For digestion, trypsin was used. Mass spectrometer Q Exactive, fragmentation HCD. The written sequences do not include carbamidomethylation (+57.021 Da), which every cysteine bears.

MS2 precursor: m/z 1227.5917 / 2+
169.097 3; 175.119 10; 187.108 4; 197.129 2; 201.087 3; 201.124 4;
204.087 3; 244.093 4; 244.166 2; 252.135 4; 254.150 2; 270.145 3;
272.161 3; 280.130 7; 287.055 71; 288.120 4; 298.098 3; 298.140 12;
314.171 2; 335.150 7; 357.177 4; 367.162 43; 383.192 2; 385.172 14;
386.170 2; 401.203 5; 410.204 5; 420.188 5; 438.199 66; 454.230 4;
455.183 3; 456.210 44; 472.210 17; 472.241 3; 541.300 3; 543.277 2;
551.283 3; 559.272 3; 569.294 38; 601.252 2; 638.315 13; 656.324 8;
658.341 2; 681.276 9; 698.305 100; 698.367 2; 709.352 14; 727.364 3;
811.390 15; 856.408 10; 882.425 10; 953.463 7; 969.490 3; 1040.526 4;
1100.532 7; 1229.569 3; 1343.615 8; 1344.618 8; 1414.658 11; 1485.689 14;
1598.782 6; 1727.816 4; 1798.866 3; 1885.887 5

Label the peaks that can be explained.
175.119 y1; 335.150 y2; 472.210 y3; 601.252 y4; 698.305 y5; 811.390 y6; 882.425 y7; 953.463 y8; 1100.532 y9; 1229.569 y10; 1343.615 y11; 1414.658 y12; 1485.689 y13; 1598.782 y14; 1727.816 y15; 1798.866 y16; 1885.887 y17; 298.140 b3; 385.172 b4; 456.210 b5; 569.294 b6; 656.324 b7; 727.364 b8; 856.408 b9; 969.490 b10; 1040.526 b11; 455.183 y3-17; 681.276 y5-17; 280.130 b3-18; 367.162 b4-18; 438.199 b5-18; 551.283 b6-18; 638.315 b7-18; 709.352 b8-18; 270.145 a3; 357.177 a4; 541.300 a6; 169.097 internal-SV-18; 187.108 internal-SV; 201.087 internal-AE; 201.124 internal-LS; 244.093 internal-NE; 254.150 internal-SAL-18; 272.161 internal-SAL; 288.120 internal-SAE; 298.098 internal-HC; 314.171 internal-AEI; 386.170 internal-AANE; 401.203 internal-LSAE; 1344.618 y11 13C

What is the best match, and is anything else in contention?
(-17.03)-QSVSALSAEIAANEFAAIPEHCR
Certainty: 99%
Could also be: n/a

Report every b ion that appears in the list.
b3, b4, b5, b6, b7, b8, b9, b10 and b11.

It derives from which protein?
Glycine dehydrogenase (decarboxylating) (gcvP, A0AAW4AYF6), residues 447 to 469.

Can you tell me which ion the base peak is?
Peak at m/z 698.305, assigned y5: the last 5 residues (PEHCR), charge 1+.